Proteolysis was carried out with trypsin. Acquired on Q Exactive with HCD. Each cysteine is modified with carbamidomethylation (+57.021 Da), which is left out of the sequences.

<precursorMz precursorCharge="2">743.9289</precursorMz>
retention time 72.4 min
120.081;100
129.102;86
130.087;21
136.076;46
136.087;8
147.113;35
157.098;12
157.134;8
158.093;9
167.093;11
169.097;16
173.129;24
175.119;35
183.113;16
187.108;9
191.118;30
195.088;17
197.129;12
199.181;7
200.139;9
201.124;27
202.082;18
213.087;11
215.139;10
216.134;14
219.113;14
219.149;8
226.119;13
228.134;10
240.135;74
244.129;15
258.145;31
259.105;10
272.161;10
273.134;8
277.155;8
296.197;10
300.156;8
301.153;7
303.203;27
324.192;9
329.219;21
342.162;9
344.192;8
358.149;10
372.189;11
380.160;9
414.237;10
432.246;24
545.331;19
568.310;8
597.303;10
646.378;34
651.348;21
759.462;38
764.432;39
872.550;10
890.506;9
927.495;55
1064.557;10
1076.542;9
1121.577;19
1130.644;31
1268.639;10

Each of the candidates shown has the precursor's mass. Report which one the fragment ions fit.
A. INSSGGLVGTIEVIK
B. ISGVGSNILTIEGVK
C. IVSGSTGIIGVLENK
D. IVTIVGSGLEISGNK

The peptide is ISGVGSNILTIEGVK (B).

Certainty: almost certain
Ion assignments:
y1-18: 129.102
y1-17: 130.087
y1: 147.113
a2: 173.129
b2-18: 183.113
b2: 201.124
internal-SGV-18: 226.119
b3-18: 240.135
internal-SGV: 244.129
b3: 258.145
internal-GSN: 259.105
internal-IEG: 300.156
internal-SGVG: 301.153
y3: 303.203
internal-GSNI: 372.189
b5: 414.237
y4: 432.246
y5: 545.331
b7-18: 597.303
y6: 646.378
y7: 759.462
y8: 872.550
y11: 1130.644